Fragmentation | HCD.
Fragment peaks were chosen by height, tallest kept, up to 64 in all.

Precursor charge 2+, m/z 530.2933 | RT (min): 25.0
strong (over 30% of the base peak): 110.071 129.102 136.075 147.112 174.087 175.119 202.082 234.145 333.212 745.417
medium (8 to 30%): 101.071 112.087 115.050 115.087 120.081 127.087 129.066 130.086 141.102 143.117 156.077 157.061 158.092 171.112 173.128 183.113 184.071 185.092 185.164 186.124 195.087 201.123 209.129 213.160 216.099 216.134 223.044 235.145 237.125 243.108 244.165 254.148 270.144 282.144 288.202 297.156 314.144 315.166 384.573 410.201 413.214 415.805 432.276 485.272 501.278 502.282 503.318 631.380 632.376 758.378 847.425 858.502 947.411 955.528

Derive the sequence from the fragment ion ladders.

Since the precursor at m/z 530.2933 has charge 2+, its neutral mass is 1058.572 Da.

Reading the y ions from the C-terminus, with water plus a proton (19.018) as the start:
y1 147.112: +128.094 = K
y2 234.145: +87.033 = S
y3 333.212: +99.067 = V
y4 432.276: +99.064 = V
y5 503.318: +71.042 = A
y6 631.380: +128.062 = Q
y7 745.417: +114.037 = N
y8 858.502: +113.085 = L/I
Intact peptide (MH+) less the final y ion: 201.08 = maybe N + S; order not shown

b ladder, read from the N-terminal end, beginning with a proton (1.007):
b2 202.082: +201.075 = maybe N + S; order not shown
b3 315.166: +113.084 = L/I

Together the steps give <201.075>LNQAVVSK, with each open stretch written as its mass. Each L may be isoleucine.

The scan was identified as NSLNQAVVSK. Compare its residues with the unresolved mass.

201.075 Da is NS, whose residues add up to 201.075.
The whole peptide comes to 1058.572 Da, against 1058.572 measured.

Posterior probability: 0.99
Peaks accounted for:
* 101.071 = imm. Q
* 129.102 = y1-H2O
* 130.086 = y1-NH3
* 147.112 = y1
* 174.087 = a2
* 184.071 = b2-H2O
* 202.082 = b2
* 216.134 = y2-H2O
* 234.145 = y2
* 297.156 = b3-H2O
* 314.144 = internal NQA
* 315.166 = b3
* 333.212 = y3
* 413.214 = internal NQAV
* 432.276 = y4
* 503.318 = y5
* 631.380 = y6
* 745.417 = y7
* 858.502 = y8